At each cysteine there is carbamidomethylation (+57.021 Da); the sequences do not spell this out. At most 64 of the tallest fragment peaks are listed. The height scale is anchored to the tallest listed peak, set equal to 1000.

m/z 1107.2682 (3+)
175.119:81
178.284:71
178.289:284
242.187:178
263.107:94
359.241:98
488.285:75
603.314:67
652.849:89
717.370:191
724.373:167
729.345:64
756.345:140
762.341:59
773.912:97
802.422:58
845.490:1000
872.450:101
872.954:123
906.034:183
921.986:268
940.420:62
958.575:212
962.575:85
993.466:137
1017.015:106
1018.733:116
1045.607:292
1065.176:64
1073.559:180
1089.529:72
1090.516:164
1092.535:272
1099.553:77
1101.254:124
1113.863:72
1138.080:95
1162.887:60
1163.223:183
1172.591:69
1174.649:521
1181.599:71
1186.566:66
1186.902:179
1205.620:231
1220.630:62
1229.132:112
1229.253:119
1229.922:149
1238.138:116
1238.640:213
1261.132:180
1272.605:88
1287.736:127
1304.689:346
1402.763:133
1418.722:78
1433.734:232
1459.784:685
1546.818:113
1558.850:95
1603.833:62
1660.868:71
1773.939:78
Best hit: VLEGGEGHDVVLVEIGGTVGDIESLPFLEAIR
Assignment confidence: 0.90
Runners-up: -
Modifications: none; Theoretical neutral mass: 3318.7347 Da; Share of listed intensity explained: 69%; Cleavages seen: 19 of 31; Precursor neutral mass: 3318.783 Da
Interpreted peaks:
175.119:81 <y1>
178.284:71 <none>
178.289:284 <none>
242.187:178 <none>
263.107:94 <none>
359.241:98 <y3>
488.285:75 <y4>
603.314:67 <b12(2+)>
652.849:89 <b13(2+)>
717.370:191 <b14(2+)>
724.373:167 <none>
729.345:64 <none>
756.345:140 <none>
762.341:59 <none>
773.912:97 <b15(2+)>
802.422:58 <b16(2+)>
845.490:1000 <y7>
872.450:101 <b18-18(2+)>
872.954:123 <b18-18(2+) M+1>
906.034:183 <none>
921.986:268 <b19-18(2+)>
940.420:62 <none>
958.575:212 <y8>
962.575:85 <none>
993.466:137 <b10>
1017.015:106 <b21(2+)>
1018.733:116 <none>
1045.607:292 <y9>
1065.176:64 <none>
1073.559:180 <b22(2+)>
1089.529:72 <none>
1090.516:164 <none>
1092.535:272 <b11>
1099.553:77 <none>
1101.254:124 <precursor-18(3+)>
1113.863:72 <none>
1138.080:95 <b23(2+)>
1162.887:60 <none>
1163.223:183 <none>
1172.591:69 <b24-18(2+)>
1174.649:521 <y10>
1181.599:71 <b24(2+)>
1186.566:66 <none>
1186.902:179 <none>
1205.620:231 <b12>
1220.630:62 <none>
1229.132:112 <b25-18(2+)>
1229.253:119 <none>
1229.922:149 <none>
1238.138:116 <b25(2+)>
1238.640:213 <b25(2+) M+1>
1261.132:180 <none>
1272.605:88 <none>
1287.736:127 <y11>
1304.689:346 <b13>
1402.763:133 <y12>
1418.722:78 <none>
1433.734:232 <b14>
1459.784:685 <y13>
1546.818:113 <b15>
1558.850:95 <y14>
1603.833:62 <b16>
1660.868:71 <b17>
1773.939:78 <y17>

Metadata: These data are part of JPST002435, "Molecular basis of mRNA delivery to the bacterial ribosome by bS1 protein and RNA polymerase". Source organism: Escherichia coli. Digestion of the proteins employed trypsin. Fragmentation was carried out by HCD, with Orbitrap Fusion Lumos as the instrument.